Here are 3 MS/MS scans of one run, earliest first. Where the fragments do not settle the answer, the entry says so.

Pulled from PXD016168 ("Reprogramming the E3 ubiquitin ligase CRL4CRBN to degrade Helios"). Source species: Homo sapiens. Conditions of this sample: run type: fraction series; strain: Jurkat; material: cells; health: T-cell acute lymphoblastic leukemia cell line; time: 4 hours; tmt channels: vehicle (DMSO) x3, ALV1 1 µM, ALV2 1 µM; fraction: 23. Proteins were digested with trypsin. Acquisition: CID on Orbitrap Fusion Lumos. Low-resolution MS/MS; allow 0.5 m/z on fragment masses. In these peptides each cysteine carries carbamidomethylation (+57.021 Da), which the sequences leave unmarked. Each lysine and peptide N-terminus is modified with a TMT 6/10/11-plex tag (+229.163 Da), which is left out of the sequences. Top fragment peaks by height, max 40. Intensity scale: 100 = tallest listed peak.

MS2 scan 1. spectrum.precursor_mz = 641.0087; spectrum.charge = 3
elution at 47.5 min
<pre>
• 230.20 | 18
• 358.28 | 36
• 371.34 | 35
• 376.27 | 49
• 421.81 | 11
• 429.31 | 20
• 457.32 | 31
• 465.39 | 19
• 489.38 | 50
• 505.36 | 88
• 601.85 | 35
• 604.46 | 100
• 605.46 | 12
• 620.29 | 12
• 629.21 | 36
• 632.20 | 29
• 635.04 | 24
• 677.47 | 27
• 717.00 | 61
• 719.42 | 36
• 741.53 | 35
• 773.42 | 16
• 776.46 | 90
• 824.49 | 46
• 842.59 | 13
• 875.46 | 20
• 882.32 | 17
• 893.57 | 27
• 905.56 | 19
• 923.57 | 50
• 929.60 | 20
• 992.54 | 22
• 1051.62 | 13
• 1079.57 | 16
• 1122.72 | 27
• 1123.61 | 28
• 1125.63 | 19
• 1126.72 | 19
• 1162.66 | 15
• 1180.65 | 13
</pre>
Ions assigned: 376.27 y1 +K, 489.38 y2 +L, 604.46 y3 +D, 741.53 y4 +H, 371.34 y4++, 842.59 y5 +T, 421.81 y5++, 929.60 y6 +S, 465.39 y6++, 601.85 y9++ +SSV, 719.42 b4, 893.57 b6 +SS, 992.54 b7 +V, 1079.57 b8 +S, 1180.65 b9 +T, 717.00 b11++ +HD, 773.42 b12++ +L, 358.28 y1-H2O, 875.46 b6-H2O, 1162.66 b9-H2O, 635.04 p-H2O+++, 605.46 y3 isotope
Proposed sequence: TICDSSVSTHDLK (prob. 0.99)
Calculated monoisotopic mass: 1920.0028 Da
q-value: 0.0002
Taxon: Homo sapiens

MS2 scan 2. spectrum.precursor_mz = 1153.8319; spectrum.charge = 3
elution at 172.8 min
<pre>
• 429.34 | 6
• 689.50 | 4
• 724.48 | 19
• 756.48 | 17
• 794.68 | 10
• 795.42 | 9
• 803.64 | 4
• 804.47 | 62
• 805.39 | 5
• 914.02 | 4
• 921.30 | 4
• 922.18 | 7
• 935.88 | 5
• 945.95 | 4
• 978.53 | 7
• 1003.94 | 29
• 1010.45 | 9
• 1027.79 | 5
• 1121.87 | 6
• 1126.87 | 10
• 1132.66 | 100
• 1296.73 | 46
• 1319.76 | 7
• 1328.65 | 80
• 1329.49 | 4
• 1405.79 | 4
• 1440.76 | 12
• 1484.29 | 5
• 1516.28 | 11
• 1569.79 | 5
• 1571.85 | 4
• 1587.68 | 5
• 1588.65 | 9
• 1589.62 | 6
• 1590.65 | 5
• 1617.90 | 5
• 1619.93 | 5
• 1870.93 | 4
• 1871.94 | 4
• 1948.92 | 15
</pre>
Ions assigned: 756.48 y12++, 945.95 y15++ +TYD, 1010.45 y16++ +E, 1328.65 y21++, 1516.28 y24++ +PYD, 429.34 b2 +AQ, 689.50 b4 +PY, 804.47 b5 +D, 1440.76 b10, 1569.79 b11 +E, 1948.92 b14 +TYD, 1319.76 y21-H2O++, 805.39 b5 isotope
Proposed sequence: AQPYDPNFYDETYDYGGFTM[Oxidation]MFDDRR (prob. 0.30) or AQPYDPNFYDETYDYGGFTMM[Oxidation]FDDRR (prob. 0.30)
Same sequence; the site is what is uncertain.

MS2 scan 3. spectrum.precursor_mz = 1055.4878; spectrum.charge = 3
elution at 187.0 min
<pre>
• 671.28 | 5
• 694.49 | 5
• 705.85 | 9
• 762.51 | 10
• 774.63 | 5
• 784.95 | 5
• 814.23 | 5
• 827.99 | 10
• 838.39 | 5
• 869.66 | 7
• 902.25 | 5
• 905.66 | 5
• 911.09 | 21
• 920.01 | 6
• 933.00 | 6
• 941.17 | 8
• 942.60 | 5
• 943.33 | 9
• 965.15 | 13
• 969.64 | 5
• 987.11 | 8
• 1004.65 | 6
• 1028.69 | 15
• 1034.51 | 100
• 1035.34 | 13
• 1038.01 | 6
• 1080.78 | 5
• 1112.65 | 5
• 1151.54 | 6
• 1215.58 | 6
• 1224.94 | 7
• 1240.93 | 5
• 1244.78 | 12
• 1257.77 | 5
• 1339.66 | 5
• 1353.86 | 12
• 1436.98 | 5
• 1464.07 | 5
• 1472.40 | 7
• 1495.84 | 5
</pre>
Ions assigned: 905.66 y7, 1004.65 y8 +V, 1034.51 y17++, 1112.65 y18++ +R, 784.95 b11++, 965.15 b14++ +SLC, 1495.84 b23++
Proposed sequence: MGFCTDREDINSLCMTVVQNLM[Oxidation]ER (prob. 0.80) or MGFCTDREDINSLCM[Oxidation]TVVQNLMER (prob. 0.10)
Same sequence; the site is what is uncertain.
Taxon: Homo sapiens